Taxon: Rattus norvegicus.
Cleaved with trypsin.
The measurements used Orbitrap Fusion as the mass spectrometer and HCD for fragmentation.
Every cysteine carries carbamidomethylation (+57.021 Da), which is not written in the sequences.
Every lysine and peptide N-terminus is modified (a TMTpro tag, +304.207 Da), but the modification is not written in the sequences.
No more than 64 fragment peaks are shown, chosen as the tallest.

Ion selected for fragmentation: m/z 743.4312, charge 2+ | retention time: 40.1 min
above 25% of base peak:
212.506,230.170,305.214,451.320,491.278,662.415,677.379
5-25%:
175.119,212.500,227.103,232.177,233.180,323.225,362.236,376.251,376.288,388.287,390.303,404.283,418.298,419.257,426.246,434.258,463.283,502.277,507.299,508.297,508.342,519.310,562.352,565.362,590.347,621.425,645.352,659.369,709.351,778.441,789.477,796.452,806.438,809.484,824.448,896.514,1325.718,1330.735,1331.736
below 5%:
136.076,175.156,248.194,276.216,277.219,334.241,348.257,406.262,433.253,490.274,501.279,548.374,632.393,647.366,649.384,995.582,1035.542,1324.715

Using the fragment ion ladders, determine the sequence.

The precursor at m/z 743.4312, charge 2+, has a neutral mass of 1484.848 Da.

The y-ion series, read from the C-terminus, with a start of 19.018 (water plus a proton):
y1 451.320: +432.302 = K(+304.21)
y2 508.342: +57.022 = G
y3 565.362: +57.020 = G
y4 662.415: +97.053 = P
y5 809.484: +147.069 = F
y6 896.514: +87.030 = S
y7 995.582: +99.068 = V
MH+ minus the last y ion: 490.27 = possibly W, or A + D, or E + G, after taking off the terminal +304.21 (order not shown)

b ladder, read from the N-terminal end, beginning with a proton (1.007):
b1 362.236: +361.229 = G with the terminal +304.21
b2 491.278: +129.042 = E
b3 590.347: +99.069 = V
b4 677.379: +87.032 = S
b5 824.448: +147.069 = F
b ion 1035.542: +211.094 = possibly N + P (order not shown)
Subtracting water and the last b ion from MH+: 432.30 = K(+304.21)

Peptide match GEVSFPGGK; calc. mass 1484.848 Da.

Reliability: 0.99
Marked peaks: whole tag (305.214), a1 (334.241), b1 (362.236), y1 (451.320), a2 (463.283), b2 (491.278), y2 (508.342), a3 (562.352), y3 (565.362), b3 (590.347), a4 (649.384), b4-18 (659.369), y4 (662.415), b4 (677.379), a5 (796.452), b5-18 (806.438), y5 (809.484), b5 (824.448), y6 (896.514), y7 (995.582), b8 (1035.542)